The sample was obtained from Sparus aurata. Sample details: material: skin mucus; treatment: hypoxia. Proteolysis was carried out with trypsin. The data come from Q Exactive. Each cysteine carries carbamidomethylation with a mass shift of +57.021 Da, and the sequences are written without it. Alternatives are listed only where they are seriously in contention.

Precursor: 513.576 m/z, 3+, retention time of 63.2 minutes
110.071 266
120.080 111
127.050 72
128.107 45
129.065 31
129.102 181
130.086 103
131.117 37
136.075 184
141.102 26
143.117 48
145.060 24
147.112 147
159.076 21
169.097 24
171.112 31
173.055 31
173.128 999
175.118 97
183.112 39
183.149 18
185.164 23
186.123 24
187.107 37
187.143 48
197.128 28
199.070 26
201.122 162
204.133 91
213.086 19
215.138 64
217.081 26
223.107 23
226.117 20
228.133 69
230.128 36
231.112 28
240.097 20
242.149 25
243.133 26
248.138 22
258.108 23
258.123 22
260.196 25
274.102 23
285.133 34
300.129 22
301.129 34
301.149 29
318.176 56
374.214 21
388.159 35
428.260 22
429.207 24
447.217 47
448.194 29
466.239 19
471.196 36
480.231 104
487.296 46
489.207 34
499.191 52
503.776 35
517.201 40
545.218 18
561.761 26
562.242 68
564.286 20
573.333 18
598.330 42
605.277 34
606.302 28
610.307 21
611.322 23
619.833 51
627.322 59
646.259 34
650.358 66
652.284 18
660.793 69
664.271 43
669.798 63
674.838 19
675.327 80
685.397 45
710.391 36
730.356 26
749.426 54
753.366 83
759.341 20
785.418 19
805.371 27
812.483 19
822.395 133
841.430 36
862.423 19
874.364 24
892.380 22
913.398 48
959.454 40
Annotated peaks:
y1 +K	147.112
y2 +G	204.133
y3 +N	318.176
y4 +E	447.217
y5 +D	562.242
y6 +I	675.327
y7 +F	822.395
y8 +H	959.454
y8++	480.231
y9++ +Y	561.761
y10++ +S	605.277
y11++ +E	669.798
b2 +SL	201.122
y1-H2O	129.102
y1-NH3	130.086
y2-H2O	186.123
y2-NH3	187.107
y3-NH3	301.149
y4-H2O	429.207
y5-NH3	545.218
y7-NH3	805.371
y11-H2O++	660.793
b2-H2O	183.112
a2	173.128
int ES-H2O	199.070
int LE-CO	215.138
int ES	217.081
int LE	243.133
int HF	285.133
int YH	301.129
int SYH	388.159
int YHF	448.194
int ESYH	517.201
imm H	110.071
imm F	120.080
imm Y	136.075
Hits:
1. SLESYHFIDENGK	0.99
Modifications: none
Chemical formula: C68H99N17O24
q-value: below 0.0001
Protein: Clathrin interactor 1a (clint1a, A0A671Z374)
Position in protein: 110-122
Species: Sparus aurata
Precursor neutral mass: 1537.706 Da
Order not fixed by the main ion series: S1-L2